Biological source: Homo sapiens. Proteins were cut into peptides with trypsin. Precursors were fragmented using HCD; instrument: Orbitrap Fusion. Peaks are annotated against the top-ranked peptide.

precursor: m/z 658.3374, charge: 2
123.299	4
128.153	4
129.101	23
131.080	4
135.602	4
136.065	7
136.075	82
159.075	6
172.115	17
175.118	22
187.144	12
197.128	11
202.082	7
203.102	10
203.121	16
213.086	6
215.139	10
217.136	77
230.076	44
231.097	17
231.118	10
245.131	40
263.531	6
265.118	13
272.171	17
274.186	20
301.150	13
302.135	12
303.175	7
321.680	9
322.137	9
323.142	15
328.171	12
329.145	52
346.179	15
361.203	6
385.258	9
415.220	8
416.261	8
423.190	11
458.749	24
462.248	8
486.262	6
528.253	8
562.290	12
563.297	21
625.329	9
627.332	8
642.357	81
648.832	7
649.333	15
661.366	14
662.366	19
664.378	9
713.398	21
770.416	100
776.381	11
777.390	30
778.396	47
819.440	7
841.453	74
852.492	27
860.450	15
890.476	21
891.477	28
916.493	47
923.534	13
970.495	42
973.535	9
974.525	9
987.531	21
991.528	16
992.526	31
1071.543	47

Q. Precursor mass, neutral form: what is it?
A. Subtract 1.00728 from the m/z and multiply the result by 2: 1314.660 Da.

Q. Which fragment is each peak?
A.
175.118  y1
217.136  a2
245.131  b2
302.135  int TEA
303.175  y2
328.171  b3-H2O
329.145  int EAGA
346.179  b3
415.220  int LTEA
416.261  y3
528.253  b5-H2O
625.329  y5-NH3
642.357  y5
649.333  precursor-H2O++
713.398  y6
770.416  y7
841.453  y8
970.495  y9
1071.543  y10

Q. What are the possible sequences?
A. MLTEAGAPELQR
Confidence: 99%
Runners-up: none close

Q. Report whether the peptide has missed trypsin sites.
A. No missed cleavages.